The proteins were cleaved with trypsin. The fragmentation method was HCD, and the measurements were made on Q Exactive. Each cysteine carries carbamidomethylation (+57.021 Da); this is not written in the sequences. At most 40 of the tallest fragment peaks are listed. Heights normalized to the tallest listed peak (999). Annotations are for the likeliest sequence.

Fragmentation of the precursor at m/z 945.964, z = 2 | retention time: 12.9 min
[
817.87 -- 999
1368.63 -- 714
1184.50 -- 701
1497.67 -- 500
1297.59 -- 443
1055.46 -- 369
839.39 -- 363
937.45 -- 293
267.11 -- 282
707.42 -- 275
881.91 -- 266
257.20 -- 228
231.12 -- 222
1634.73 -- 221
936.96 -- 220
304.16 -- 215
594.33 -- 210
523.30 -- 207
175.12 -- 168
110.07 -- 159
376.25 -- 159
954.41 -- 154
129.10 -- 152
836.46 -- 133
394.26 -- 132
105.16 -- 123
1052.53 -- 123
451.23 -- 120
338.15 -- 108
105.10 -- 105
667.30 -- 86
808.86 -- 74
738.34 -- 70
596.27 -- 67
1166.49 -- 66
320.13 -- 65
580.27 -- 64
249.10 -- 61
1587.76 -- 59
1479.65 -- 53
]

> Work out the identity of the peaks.
- 175.12: y1 +R
- 304.16: y2 +E
- 596.27: y4 +YE
- 667.30: y5 +A
- 738.34: y6 +A
- 839.39: y7 +T
- 954.41: y8 +D
- 1055.46: y9 +T
- 1184.50: y10 +E
- 1297.59: y11 +I
- 1368.63: y12 +A
- 1497.67: y13 +E
- 1634.73: y14 +H
- 817.87: y14^2+
- 881.91: y15^2+ +K
- 257.20: b2 +KK
- 394.26: b3 +H
- 523.30: b4 +E
- 594.33: b5 +A
- 707.42: b6 +I
- 836.46: b7 +E
- 1052.53: b9 +TD
- 1587.76: b14
- 1166.49: y10-18
- 1479.65: y13-18
- 808.86: y14-18^2+
- 376.25: b3-18
- 936.96: p-18^2+
- 937.45: p-17^2+
- 249.10: HE-18 internal
- 267.11: HE internal
- 320.13: HEA-18 internal
- 338.15: HEA internal
- 451.23: HEAI internal
- 110.07: imm(H)

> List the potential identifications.
1. KKHEAIETDTAAYEER 0.99

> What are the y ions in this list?
y1, y2, y4, y5, y6, y7, y8, y9, y10, y11, y12, y13, y14 and y15.